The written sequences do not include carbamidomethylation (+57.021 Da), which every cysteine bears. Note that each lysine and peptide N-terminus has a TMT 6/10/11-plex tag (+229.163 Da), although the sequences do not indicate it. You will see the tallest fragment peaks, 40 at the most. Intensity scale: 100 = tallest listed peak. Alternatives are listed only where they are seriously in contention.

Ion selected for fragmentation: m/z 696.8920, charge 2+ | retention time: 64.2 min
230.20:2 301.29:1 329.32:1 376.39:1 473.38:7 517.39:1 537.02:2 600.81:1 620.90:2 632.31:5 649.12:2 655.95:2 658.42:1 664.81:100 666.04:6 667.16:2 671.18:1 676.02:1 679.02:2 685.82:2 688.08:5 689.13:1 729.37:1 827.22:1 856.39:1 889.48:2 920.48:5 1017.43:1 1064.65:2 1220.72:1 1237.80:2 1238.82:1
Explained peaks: 376.39 = y1 +K, 473.38 = y2 +P, 920.48 = b7, 688.08 = p-H2O²⁺
Top hit: VGMM(ox)AANPK
Confidence: fairly high
Next best: VGM(ox)MAANPK - very low
Monoisotopic mass: 1391.7671 Da
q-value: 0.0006
Protein match: 6-deoxyerythronolide-B synthase EryA1 (PAPYR_2110, A0ABQ8UUU9)
Taxon: Paratrimastix pyriformis

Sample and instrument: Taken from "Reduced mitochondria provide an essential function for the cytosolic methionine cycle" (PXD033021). The specimen is from Paratrimastix pyriformis. Sample conditions: material: cells; tmt channels: differential centrifugation subcellular fractions (LOPIT). Cleaved with trypsin. Measured on Orbitrap Fusion (CID). Fragments were measured at unit resolution, so match them within 0.5 m/z.